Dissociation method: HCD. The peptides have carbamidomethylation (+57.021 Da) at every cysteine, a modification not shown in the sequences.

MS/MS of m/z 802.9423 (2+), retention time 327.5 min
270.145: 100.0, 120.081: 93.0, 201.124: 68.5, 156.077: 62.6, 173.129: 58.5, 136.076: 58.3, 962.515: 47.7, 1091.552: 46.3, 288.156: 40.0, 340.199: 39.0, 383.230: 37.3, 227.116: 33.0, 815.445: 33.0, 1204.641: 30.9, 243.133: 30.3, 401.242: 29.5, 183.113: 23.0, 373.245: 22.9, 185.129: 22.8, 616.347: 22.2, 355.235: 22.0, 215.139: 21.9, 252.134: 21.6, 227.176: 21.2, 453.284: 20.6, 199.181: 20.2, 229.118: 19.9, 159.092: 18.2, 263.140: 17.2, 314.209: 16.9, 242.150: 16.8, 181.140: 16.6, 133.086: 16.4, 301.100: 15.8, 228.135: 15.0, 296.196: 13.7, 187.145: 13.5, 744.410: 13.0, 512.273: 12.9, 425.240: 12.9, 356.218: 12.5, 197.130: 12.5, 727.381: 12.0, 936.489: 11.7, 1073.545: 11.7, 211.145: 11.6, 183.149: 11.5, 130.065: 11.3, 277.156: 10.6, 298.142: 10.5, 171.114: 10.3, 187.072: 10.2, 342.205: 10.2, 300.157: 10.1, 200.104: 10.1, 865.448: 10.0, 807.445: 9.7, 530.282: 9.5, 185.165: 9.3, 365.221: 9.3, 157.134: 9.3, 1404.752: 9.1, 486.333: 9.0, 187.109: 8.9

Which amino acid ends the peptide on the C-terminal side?
That is histidine (H).

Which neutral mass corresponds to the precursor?
1603.870 Da; that is (m/z − 1.00728) times 2.

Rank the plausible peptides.
1. LSSLLEFAQYLLAH, probability 99%

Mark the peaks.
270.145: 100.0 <b3-H2O>, 120.081: 93.0 <Imm-F>, 201.124: 68.5 <b2>, 156.077: 62.6 <y1>, 173.129: 58.5 <a2>, 136.076: 58.3 <Imm-Y>, 962.515: 47.7 <y8>, 1091.552: 46.3 <y9>, 288.156: 40.0 <b3>, 340.199: 39.0 <y3>, 383.230: 37.3 <b4-H2O>, 227.116: 33.0 <y2>, 815.445: 33.0 <y7>, 1204.641: 30.9 <y10>, 243.133: 30.3 <LE internal>, 401.242: 29.5 <b4>, 183.113: 23.0 <b2-H2O>, 373.245: 22.9 <a4>, 185.129: 22.8 <LA internal>, 616.347: 22.2 <y5>, 355.235: 22.0 <none>, 215.139: 21.9 <LE-CO internal>, 252.134: 21.6 <none>, 227.176: 21.2 <LL internal>, 453.284: 20.6 <y4>, 199.181: 20.2 <LL-CO internal>, 229.118: 19.9 <none>, 159.092: 18.2 <none>, 263.140: 17.2 <none>, 314.209: 16.9 <SLL internal>, 242.150: 16.8 <none>, 181.140: 16.6 <none>, 133.086: 16.4 <none>, 301.100: 15.8 <none>, 228.135: 15.0 <none>, 296.196: 13.7 <SLL-H2O internal>, 187.145: 13.5 <none>, 744.410: 13.0 <y6>, 512.273: 12.9 <none>, 425.240: 12.9 <none>, 356.218: 12.5 <LLE internal>, 197.130: 12.5 <none>, 727.381: 12.0 <y6-NH3>, 936.489: 11.7 <none>, 1073.545: 11.7 <y9-H2O>, 211.145: 11.6 <none>, 183.149: 11.5 <none>, 130.065: 11.3 <none>, 277.156: 10.6 <YL internal>, 298.142: 10.5 <none>, 171.114: 10.3 <none>, 187.072: 10.2 <none>, 342.205: 10.2 <none>, 300.157: 10.1 <none>, 200.104: 10.1 <AQ internal>, 865.448: 10.0 <none>, 807.445: 9.7 <none>, 530.282: 9.5 <none>, 185.165: 9.3 <none>, 365.221: 9.3 <none>, 157.134: 9.3 <LA-CO internal>, 1404.752: 9.1 <y12>, 486.333: 9.0 <none>, 187.109: 8.9 <none>

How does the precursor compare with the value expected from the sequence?
Calc. m/z 802.9378, error +5.6 ppm.

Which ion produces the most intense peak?
The m/z 270.145 peak is b3-H2O, meaning the first 3 residues (LSS), charge 1+ after loss of water.